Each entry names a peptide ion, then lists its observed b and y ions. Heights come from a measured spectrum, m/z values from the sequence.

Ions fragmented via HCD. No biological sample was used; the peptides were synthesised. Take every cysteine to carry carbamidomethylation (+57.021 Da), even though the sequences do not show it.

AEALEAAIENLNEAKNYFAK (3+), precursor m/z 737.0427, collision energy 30
147.113:110 (y(1)+)
201.087:1000 (b(2)+)
218.150:140 (y(2)+)
272.124:940 (b(3)+)
365.218:130 (y(3)+)
385.208:340 (b(4)+)
514.251:160 (b(5)+)
528.282:100 (y(4)+)
585.288:70 (b(6)+)
599.317:20 (y(10)++)
642.325:220 (y(5)+)
656.325:130 (b(7)+)
720.859:100 (y(12)++)
770.420:20 (y(6)+)
777.402:120 (y(13)++)
812.920:130 (y(14)++)
848.439:150 (y(15)++)
898.452:20 (b(9)+)
912.960:180 (y(16)++)
969.502:80 (y(17)++)
970.499:40 (y(8)+)
996.489:20 (b(18)++)
1005.021:70 (y(18)++)
1084.542:160 (y(9)+)
1311.669:180 (y(11)+)
1440.712:200 (y(12)+)
1553.796:60 (y(13)+)

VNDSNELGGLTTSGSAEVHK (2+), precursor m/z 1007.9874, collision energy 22
999.474:1000 (b(10)+)
1016.501:333 (y(10)+)
1243.628:500 (y(13)+)
1356.712:167 (y(14)+)

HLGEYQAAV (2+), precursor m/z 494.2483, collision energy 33
118.086:820 (y(1)+)
189.123:490 (y(2)+)
251.150:290 (b(2)+)
300.642:100 (b(5)++)
308.172:40 (b(3)+)
364.672:220 (b(6)++)
400.190:90 (b(7)++)
437.214:630 (b(4)+)
600.278:720 (b(5)+)
728.336:1000 (b(6)+)
799.373:660 (b(7)+)
870.410:220 (b(8)+)

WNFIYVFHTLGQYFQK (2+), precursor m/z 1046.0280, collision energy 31
147.113:100 (y(1)+)
275.171:90 (y(2)+)
301.130:1000 (b(2)+)
422.240:130 (y(3)+)
448.198:670 (b(3)+)
561.282:90 (b(4)+)
585.303:100 (y(4)+)
684.359:60 (y(11)++)
713.362:30 (y(5)+)
724.345:40 (b(5)+)
765.891:20 (y(12)++)
770.383:160 (y(6)+)
822.433:20 (y(13)++)
823.414:30 (b(6)+)
883.467:110 (y(7)+)
895.967:20 (y(14)++)
970.482:10 (b(7)+)
984.515:150 (y(8)+)
1107.541:30 (b(8)+)
1121.574:130 (y(9)+)
1208.589:30 (b(9)+)
1268.642:170 (y(10)+)
1321.673:20 (b(10)+)
1367.711:80 (y(11)+)
1378.694:30 (b(11)+)
1506.753:40 (b(12)+)
1530.774:110 (y(12)+)
1643.858:30 (y(13)+)
1669.816:20 (b(13)+)
1790.927:20 (y(14)+)

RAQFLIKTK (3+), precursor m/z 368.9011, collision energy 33
147.113:110 (y(1)+)
178.606:70 (b(3)++)
228.146:250 (b(2)+)
245.173:200 (y(4)++)
248.160:510 (y(2)+)
301.715:10 (y(5)++)
356.204:1000 (b(3)+)
376.255:310 (y(3)+)
489.340:320 (y(4)+)
503.272:730 (b(4)+)
602.424:110 (y(5)+)
616.357:200 (b(5)+)
729.441:40 (b(6)+)
749.492:20 (y(6)+)

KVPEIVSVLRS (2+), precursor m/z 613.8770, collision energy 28
228.171:170 (b(2)+)
375.235:20 (y(3)+)
474.303:20 (y(4)+)
500.295:1000 (y(9)++)
549.830:80 (y(10)++)
561.336:130 (y(5)+)
660.404:140 (y(6)+)
773.488:140 (y(7)+)
902.531:60 (y(8)+)
999.583:700 (y(9)+)
1098.652:30 (y(10)+)

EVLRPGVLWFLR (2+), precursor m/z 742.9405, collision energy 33
175.119:430 (y(1)+)
229.118:160 (b(2)+)
288.203:30 (y(2)+)
342.202:20 (b(3)+)
435.271:40 (y(3)+)
494.292:110 (y(8)++)
498.303:310 (b(4)+)
525.808:50 (b(9)++)
572.343:40 (y(9)++)
599.343:50 (b(10)++)
621.351:50 (y(4)+)
628.885:50 (y(10)++)
655.885:10 (b(11)++)
678.419:440 (y(11)++)
734.435:1000 (y(5)+)
751.446:70 (b(7)+)
833.503:20 (y(6)+)
864.530:190 (b(8)+)
890.525:40 (y(7)+)
987.577:940 (y(8)+)
1050.609:200 (b(9)+)
1197.678:140 (b(10)+)
1310.762:160 (b(11)+)

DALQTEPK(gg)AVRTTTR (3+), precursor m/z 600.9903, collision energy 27
187.071:120 (b(2)+)
300.155:100 (b(3)+)
428.214:30 (b(4)+)
529.262:20 (b(5)+)
572.333:320 (y(9)++)
636.855:220 (y(10)++)
687.378:1000 (y(11)++)
751.408:690 (y(12)++)
807.950:130 (y(13)++)

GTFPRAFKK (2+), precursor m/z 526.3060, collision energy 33
147.113:800 (y(1)+)
159.076:170 (b(2)+)
275.208:140 (y(2)+)
373.737:180 (y(6)++)
422.276:30 (y(3)+)
447.271:240 (y(7)++)
453.253:20 (b(8)++)
493.313:40 (y(4)+)
497.795:70 (y(8)++)
559.299:110 (b(5)+)
630.336:110 (b(6)+)
649.414:50 (y(5)+)
746.467:910 (y(6)+)
777.404:320 (b(7)+)
893.536:260 (y(7)+)
905.499:1000 (b(8)+)

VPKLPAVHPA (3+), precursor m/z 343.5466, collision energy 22
187.108:170 (y(2)+)
268.184:10 (b(5)++)
296.166:40 (y(6)++)
324.167:40 (y(3)+)
325.223:10 (b(3)+)
416.756:60 (y(8)++)
421.766:10 (b(8)++)
423.235:30 (y(4)+)
438.307:30 (b(4)+)
465.282:1000 (y(9)++)
494.272:40 (y(5)+)
591.325:340 (y(6)+)
606.397:20 (b(6)+)
704.409:180 (y(7)+)
832.504:20 (y(8)+)